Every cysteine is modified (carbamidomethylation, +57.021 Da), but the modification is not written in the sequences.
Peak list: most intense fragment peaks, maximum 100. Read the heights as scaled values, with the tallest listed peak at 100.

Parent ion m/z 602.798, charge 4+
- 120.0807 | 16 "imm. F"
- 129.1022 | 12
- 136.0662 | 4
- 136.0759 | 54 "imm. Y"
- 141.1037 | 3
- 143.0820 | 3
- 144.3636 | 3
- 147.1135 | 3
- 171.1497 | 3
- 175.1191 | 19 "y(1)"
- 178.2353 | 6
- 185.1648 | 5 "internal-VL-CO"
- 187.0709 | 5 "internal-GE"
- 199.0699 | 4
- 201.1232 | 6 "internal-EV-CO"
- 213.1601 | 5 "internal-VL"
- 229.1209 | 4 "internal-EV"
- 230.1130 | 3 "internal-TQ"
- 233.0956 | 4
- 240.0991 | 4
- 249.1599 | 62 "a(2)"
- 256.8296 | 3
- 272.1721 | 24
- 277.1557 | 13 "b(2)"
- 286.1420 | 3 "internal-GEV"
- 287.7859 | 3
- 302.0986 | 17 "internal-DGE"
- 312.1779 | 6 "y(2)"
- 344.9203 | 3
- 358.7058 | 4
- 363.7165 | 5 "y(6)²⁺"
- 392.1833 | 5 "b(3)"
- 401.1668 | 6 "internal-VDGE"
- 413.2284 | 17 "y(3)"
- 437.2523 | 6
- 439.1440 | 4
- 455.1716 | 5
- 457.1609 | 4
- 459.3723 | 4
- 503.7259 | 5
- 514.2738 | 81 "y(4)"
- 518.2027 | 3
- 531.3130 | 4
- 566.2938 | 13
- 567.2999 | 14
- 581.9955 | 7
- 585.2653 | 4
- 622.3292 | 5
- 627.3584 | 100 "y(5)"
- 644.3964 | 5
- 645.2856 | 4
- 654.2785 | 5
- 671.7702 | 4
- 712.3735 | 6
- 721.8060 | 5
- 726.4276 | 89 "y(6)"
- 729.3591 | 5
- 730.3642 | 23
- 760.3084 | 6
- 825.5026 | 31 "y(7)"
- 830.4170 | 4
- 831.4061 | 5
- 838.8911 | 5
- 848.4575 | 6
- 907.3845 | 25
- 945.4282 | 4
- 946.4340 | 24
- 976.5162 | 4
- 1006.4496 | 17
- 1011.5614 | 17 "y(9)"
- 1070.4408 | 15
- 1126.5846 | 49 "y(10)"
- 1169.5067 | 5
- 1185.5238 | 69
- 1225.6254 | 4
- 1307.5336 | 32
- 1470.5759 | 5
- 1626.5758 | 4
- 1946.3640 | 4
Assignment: IYDGDDKTQFVDGEVVLTTHR (99%)
Mods: none
Molecular formula: C105H162N28O37
Share of listed intensity explained: 57%
Organism: Trichoplusia ni
Neutral mass: 2407.163 Da
Order taken from the database: I1-Y2, G4-V11, G13-E14

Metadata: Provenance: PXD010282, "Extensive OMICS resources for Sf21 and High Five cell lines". Organisms in this study: Spodoptera frugiperda and Trichoplusia ni. Experimental condition: strain: High Five; material: cells; extract: tryptic peptides, high pH reversed-phase prefractionated; method: MaxQuant Andromeda peak list, HCD FTMS. Protein cleavage by trypsin. Fragment m/z values are singly charged equivalents where a charge could be assigned, and as recorded otherwise.